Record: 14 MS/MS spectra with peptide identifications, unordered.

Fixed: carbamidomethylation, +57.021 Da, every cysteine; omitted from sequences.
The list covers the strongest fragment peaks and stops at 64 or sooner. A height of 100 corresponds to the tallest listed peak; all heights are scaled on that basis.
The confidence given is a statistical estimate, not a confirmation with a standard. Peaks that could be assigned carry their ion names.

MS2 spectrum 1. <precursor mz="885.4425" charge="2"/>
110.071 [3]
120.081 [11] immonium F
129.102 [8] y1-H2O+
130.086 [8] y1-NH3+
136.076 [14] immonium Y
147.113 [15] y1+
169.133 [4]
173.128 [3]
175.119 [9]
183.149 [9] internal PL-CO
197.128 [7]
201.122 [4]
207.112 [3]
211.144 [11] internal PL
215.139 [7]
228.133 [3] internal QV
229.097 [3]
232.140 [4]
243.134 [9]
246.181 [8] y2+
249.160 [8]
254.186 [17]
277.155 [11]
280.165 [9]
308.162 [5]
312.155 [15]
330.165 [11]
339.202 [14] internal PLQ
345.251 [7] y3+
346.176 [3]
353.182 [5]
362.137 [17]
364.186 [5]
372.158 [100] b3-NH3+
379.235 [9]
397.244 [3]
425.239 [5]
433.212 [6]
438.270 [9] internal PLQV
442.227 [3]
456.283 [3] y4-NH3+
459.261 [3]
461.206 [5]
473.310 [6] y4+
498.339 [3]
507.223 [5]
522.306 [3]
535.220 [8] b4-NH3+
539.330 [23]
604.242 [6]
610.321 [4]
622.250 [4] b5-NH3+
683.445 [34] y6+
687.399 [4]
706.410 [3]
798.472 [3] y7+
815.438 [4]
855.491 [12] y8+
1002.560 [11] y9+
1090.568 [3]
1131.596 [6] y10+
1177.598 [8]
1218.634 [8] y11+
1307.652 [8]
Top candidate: QLM[Oxidation]YSEFGDPLQVVK
Certainty: 99%

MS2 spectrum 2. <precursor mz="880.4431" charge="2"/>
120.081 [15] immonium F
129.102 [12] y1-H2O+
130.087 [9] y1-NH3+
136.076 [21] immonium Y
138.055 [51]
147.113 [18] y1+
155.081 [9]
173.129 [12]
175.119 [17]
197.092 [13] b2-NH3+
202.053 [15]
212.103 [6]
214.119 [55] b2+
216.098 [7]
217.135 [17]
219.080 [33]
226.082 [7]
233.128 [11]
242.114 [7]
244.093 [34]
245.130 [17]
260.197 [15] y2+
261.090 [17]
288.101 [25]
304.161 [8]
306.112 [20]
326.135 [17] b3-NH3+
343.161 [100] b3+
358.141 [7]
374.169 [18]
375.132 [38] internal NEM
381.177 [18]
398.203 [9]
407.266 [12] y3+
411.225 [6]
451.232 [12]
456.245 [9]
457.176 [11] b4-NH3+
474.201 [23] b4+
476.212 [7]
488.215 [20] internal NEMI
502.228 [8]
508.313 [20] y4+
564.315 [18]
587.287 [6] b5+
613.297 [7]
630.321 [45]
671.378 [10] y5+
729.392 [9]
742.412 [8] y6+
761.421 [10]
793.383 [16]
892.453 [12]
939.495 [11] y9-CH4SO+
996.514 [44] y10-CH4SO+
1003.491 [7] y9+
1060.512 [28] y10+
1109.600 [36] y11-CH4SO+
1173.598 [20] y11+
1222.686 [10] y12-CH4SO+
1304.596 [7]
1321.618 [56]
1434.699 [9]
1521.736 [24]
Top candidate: VNEMIIGGGM[Oxidation]AYTFLK
Certainty: 99%

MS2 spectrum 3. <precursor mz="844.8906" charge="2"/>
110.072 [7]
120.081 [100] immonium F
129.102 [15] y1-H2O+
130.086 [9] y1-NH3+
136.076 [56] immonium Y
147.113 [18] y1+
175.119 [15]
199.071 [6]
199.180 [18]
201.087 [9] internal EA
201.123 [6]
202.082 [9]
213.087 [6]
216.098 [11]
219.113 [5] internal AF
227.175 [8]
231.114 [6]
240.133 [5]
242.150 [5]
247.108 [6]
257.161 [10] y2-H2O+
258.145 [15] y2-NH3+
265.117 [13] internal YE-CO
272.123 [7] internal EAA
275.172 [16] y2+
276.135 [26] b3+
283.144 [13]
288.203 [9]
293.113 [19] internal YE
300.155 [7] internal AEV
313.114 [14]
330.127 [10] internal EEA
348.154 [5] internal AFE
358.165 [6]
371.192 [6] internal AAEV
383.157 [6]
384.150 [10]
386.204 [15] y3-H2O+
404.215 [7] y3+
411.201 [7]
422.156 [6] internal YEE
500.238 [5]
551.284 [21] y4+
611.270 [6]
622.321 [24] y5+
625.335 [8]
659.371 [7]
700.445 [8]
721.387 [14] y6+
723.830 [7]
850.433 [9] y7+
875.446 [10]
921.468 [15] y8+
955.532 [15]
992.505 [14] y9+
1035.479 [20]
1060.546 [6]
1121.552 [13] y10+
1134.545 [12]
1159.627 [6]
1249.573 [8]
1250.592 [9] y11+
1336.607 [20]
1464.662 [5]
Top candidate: AGFYEEAAEVAFEQK
Certainty: 99%

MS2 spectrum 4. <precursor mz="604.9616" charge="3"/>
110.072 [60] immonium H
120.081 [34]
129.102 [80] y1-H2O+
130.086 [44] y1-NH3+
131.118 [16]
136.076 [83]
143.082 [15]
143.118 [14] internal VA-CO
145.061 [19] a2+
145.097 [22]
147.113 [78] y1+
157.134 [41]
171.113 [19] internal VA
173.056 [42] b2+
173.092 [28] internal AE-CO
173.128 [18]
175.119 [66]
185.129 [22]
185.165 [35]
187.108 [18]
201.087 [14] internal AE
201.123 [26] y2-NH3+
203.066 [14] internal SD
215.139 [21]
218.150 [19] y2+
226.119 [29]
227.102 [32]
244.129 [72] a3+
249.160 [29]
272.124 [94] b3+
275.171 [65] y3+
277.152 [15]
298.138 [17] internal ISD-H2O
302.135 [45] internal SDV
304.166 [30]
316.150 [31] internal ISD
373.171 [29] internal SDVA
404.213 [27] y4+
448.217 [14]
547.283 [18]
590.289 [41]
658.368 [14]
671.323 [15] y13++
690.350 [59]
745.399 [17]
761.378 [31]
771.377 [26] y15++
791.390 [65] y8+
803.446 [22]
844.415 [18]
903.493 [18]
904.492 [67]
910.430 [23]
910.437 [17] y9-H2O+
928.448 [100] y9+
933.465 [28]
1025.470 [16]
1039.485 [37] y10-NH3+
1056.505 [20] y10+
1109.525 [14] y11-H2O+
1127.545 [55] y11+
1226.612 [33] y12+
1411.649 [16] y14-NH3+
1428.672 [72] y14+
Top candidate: DGVISDVAQHTSQAEGAK
Certainty: 99%

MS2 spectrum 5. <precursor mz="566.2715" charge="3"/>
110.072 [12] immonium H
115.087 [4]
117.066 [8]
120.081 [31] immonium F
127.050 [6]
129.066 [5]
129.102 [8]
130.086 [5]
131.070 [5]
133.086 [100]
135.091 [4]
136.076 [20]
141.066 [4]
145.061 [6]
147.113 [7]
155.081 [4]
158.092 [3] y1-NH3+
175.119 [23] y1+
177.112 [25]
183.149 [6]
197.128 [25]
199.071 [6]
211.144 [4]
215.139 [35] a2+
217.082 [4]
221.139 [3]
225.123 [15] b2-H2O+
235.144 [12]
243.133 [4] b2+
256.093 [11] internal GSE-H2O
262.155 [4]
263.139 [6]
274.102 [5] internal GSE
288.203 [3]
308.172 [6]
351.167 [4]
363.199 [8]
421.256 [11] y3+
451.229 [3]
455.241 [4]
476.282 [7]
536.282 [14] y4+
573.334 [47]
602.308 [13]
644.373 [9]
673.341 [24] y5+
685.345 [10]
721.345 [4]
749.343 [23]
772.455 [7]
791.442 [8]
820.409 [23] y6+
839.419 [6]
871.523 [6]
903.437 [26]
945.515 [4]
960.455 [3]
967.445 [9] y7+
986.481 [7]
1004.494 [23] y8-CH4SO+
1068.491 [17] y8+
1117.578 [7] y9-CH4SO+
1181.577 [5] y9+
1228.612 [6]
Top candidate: ELGSELTM[Oxidation]FHDFVR
Certainty: 99%

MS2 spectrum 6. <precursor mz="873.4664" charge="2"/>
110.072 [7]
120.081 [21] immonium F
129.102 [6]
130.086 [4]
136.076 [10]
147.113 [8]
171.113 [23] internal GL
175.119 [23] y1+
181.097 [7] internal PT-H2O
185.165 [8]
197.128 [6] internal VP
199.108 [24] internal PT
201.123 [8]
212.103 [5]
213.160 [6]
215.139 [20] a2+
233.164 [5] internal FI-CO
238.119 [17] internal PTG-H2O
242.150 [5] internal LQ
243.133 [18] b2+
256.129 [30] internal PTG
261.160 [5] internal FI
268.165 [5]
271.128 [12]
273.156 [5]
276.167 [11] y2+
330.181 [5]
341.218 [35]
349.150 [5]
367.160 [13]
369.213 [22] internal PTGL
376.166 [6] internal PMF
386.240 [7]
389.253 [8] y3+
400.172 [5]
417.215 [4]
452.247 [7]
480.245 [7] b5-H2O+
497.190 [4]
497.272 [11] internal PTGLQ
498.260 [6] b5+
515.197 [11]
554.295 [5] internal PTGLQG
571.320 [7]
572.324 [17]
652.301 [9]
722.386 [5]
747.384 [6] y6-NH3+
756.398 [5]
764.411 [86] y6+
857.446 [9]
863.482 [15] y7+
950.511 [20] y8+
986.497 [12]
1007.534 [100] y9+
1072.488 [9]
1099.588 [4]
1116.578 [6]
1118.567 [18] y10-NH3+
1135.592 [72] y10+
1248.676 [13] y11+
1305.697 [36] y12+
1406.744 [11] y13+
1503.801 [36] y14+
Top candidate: LEPTGLQGSVPMFITR
Certainty: 99%

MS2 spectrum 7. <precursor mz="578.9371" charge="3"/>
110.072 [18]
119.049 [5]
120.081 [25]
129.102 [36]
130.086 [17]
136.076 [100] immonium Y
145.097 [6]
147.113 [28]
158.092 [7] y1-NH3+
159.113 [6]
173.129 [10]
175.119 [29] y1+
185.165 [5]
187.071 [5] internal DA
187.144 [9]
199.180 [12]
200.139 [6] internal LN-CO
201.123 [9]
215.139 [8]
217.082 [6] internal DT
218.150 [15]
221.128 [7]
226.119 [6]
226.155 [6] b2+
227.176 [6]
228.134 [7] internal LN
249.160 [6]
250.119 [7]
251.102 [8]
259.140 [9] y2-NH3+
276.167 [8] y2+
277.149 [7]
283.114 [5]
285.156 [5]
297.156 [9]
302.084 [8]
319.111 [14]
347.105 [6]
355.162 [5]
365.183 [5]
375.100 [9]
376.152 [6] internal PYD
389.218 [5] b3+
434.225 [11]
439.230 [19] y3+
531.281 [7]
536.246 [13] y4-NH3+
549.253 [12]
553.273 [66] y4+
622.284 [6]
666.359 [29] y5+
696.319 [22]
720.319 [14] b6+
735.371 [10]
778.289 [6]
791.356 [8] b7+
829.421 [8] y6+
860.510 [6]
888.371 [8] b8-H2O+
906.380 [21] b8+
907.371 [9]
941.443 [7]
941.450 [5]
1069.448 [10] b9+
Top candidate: KPYDTDADYLNYTR
Certainty: 99%

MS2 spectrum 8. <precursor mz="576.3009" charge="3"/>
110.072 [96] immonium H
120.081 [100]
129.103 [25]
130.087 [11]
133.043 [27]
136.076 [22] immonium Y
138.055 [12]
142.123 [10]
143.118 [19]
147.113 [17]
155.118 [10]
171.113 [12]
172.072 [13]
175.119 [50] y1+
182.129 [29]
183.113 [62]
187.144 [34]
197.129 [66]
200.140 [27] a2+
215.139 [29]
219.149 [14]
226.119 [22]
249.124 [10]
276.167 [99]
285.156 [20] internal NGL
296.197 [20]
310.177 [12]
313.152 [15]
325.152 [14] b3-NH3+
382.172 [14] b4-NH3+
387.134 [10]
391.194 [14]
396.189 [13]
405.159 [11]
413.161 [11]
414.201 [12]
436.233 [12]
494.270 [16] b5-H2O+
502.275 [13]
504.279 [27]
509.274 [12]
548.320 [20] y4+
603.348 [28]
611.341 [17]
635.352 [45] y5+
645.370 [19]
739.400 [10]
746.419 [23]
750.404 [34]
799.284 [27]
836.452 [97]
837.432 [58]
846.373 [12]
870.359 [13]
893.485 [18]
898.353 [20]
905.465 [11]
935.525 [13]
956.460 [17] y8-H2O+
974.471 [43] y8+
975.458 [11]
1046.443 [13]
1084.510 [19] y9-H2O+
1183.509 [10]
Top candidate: QVNGLLQHSDSPYIR
Certainty: 90%

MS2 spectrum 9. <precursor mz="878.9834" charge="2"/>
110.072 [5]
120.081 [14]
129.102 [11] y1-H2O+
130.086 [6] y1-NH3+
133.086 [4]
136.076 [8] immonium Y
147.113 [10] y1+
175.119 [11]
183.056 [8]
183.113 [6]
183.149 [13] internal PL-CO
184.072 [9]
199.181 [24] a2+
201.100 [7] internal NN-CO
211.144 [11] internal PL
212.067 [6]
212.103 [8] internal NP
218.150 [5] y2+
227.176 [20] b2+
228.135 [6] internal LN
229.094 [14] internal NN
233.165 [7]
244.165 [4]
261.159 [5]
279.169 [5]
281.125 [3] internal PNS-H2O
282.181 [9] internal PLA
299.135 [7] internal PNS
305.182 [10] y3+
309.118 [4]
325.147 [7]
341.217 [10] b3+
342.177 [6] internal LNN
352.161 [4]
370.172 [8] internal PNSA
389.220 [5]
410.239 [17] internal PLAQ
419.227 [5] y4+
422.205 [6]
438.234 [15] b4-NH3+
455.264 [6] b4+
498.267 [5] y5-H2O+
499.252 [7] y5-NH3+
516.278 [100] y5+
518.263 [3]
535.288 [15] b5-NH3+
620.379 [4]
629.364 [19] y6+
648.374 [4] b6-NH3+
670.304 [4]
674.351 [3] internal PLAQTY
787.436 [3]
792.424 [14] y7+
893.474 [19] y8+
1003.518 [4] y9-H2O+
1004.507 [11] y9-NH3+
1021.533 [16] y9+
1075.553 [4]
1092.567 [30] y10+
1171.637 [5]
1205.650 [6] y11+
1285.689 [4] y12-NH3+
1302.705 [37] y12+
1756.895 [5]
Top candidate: LLNNPLAQTYLPNSAK
Certainty: 99%

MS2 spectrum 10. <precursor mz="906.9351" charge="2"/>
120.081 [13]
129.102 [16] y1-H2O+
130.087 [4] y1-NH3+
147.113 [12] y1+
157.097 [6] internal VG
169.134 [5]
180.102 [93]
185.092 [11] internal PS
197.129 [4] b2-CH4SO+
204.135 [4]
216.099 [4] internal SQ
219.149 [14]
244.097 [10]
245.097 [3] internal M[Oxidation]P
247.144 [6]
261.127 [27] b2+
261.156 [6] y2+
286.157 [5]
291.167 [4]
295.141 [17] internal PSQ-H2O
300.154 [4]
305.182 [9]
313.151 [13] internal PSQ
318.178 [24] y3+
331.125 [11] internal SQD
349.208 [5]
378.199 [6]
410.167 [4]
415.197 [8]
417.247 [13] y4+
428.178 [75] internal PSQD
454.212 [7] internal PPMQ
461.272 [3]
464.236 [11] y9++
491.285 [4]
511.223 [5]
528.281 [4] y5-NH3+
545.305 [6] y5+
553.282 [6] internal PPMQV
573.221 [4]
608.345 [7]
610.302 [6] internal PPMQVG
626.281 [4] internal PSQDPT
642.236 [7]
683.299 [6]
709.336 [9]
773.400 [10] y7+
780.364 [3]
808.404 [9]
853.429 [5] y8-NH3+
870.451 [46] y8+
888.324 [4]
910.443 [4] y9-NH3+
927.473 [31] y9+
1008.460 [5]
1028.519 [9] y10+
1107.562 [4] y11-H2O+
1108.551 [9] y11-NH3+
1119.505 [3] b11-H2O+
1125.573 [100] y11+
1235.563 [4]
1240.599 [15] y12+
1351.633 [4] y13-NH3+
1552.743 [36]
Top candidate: IM[Oxidation]PSQDPTGPPMQVGNK
Certainty: 99%

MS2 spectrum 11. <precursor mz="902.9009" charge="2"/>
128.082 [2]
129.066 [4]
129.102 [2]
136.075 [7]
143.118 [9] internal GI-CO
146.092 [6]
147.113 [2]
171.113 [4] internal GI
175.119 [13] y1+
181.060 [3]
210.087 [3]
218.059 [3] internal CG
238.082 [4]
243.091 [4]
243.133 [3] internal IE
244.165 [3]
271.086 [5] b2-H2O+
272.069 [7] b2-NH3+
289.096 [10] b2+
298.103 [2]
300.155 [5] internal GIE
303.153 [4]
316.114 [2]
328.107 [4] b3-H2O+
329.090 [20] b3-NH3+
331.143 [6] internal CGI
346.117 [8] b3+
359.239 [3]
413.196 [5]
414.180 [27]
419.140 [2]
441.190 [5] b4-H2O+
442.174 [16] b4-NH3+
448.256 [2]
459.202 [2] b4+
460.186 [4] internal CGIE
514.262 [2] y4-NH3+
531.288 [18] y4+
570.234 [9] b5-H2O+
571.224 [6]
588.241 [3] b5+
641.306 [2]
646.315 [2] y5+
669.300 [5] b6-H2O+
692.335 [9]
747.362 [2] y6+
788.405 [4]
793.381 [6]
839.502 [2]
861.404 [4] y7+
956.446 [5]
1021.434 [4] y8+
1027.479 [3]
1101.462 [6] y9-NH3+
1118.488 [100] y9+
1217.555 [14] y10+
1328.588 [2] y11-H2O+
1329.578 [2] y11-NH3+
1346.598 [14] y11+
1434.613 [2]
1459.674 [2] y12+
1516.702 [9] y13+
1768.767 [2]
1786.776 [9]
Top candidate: QCGIEVPCNTDNLER
Certainty: 99%

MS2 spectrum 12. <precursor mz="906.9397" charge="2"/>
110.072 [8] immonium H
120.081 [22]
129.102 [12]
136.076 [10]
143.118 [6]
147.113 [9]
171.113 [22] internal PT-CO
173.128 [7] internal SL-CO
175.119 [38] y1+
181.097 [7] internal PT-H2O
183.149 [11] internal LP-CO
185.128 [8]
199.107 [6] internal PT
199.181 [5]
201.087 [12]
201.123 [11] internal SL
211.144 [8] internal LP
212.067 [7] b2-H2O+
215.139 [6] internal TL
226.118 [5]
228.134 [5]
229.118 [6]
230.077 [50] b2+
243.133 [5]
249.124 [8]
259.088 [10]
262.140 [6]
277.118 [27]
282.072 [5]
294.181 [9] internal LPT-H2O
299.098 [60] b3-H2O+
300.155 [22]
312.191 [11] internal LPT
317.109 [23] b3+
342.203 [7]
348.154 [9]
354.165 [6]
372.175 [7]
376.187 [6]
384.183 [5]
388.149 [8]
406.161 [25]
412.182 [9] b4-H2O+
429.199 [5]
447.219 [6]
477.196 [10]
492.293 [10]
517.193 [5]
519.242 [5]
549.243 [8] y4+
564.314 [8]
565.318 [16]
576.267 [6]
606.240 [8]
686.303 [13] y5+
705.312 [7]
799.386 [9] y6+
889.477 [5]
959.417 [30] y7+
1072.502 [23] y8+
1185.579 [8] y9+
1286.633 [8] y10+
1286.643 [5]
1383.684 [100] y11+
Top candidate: NDSLPTLICLHCVDR
Certainty: 99%

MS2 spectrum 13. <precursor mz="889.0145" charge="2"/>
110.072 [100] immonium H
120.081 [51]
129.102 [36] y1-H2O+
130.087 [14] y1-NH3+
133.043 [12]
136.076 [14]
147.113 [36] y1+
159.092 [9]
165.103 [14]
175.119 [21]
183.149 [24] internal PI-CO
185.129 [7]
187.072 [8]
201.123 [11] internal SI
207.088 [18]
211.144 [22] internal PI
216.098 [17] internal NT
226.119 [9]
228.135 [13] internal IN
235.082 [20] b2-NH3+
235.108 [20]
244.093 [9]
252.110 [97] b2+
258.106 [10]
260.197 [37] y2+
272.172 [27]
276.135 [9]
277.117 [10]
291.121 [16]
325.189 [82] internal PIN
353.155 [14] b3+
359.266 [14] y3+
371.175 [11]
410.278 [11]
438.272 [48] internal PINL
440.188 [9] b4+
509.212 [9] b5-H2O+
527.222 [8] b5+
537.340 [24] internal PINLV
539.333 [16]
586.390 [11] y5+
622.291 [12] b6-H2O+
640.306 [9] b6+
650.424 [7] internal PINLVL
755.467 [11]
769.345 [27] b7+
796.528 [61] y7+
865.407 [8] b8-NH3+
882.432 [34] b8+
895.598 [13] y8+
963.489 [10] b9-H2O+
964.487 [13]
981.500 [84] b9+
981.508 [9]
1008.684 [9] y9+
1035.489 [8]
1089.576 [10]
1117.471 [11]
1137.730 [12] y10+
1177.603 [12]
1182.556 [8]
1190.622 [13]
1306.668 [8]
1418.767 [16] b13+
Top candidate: HNTSSIEIVPINLVLK
Certainty: 99%

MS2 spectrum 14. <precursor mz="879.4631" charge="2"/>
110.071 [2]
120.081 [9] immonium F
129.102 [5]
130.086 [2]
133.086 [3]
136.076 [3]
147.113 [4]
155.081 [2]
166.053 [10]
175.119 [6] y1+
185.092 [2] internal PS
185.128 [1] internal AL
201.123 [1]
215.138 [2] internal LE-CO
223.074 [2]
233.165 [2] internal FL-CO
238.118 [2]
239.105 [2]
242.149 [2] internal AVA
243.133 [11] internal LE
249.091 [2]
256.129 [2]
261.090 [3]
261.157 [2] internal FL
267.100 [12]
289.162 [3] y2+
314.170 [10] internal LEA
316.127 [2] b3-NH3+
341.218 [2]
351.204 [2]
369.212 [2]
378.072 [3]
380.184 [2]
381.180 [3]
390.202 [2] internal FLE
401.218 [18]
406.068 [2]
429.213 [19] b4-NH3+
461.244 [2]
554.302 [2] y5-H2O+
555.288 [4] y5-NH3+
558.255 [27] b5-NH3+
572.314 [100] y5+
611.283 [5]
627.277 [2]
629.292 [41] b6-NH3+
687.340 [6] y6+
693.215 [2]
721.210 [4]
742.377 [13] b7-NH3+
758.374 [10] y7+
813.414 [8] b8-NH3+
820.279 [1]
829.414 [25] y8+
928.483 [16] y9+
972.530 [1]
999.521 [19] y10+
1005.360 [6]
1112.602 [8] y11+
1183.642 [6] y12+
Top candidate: QGFLEALAVAADPSVNR
Certainty: 99%

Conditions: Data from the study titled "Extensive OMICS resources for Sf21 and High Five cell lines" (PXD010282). Species in the dataset: Spodoptera frugiperda and Trichoplusia ni. Proteins were digested with trypsin. Charge deconvolution was applied to those fragments whose charge was readable.